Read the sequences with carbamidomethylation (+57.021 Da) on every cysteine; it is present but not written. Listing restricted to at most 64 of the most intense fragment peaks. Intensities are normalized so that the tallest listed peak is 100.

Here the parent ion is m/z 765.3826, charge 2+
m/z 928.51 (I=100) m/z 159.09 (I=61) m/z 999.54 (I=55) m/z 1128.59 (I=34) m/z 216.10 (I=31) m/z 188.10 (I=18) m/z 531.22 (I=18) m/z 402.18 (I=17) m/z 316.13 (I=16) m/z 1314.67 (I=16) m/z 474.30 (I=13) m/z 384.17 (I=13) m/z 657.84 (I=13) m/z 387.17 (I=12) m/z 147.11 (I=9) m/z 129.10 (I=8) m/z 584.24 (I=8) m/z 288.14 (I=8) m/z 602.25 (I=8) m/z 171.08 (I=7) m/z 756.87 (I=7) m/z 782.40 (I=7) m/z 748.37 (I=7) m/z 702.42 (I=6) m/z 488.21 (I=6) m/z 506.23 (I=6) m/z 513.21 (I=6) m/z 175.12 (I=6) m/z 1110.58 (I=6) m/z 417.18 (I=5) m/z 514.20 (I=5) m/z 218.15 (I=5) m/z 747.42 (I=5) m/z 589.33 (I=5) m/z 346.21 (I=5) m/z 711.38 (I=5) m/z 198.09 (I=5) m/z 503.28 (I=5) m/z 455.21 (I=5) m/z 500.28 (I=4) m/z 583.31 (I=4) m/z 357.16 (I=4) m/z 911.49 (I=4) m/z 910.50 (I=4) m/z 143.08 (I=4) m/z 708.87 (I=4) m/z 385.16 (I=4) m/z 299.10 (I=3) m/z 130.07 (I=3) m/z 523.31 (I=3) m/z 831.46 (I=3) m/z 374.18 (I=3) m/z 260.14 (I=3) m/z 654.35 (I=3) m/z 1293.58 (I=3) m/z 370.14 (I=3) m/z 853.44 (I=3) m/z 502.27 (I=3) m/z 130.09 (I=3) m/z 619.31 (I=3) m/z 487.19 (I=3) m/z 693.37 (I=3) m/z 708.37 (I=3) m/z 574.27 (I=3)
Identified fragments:
147.11 → y1
218.15 → y2
346.21 → y3
474.30 → y4
589.33 → y5
702.42 → y6
831.46 → y7
928.51 → y8
999.54 → y9
500.28 → y9(2+)
1128.59 → y10
1314.67 → y11
657.84 → y11(2+)
708.37 → y12(2+)
216.10 → b2
402.18 → b3
531.22 → b4
602.25 → b5
129.10 → y1-H2O
130.09 → y1-NH3
910.50 → y8-H2O
911.49 → y8-NH3
1110.58 → y10-H2O
198.09 → b2-H2O
384.17 → b3-H2O
513.21 → b4-H2O
514.20 → b4-NH3
584.24 → b5-H2O
188.10 → a2
374.18 → a3
756.87 → parent-NH3(2+)
260.14 → internal TW-CO
288.14 → internal TW
316.13 → internal WE
387.17 → internal WEA
417.18 → internal TWE
455.21 → internal PELD
488.21 → internal TWEA
159.09 → imm(W)
708.87 → y12(2+)+i
Possible identities:
- NTWEAPELDKQAK, probability 99%
Modified residues: none
Molecular formula: C67H104N18O23
Monoisotopic mass: 1528.7522 Da
Mass error: -1.0 ppm
Share of listed intensity explained: 85%
Backbone bonds with an ion: 12 of 12
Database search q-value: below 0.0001
Precursor neutral mass: 1528.751 Da

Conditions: Protease used: trypsin. Tandem mass spectra were obtained on Orbitrap Exploris 480 by means of HCD fragmentation.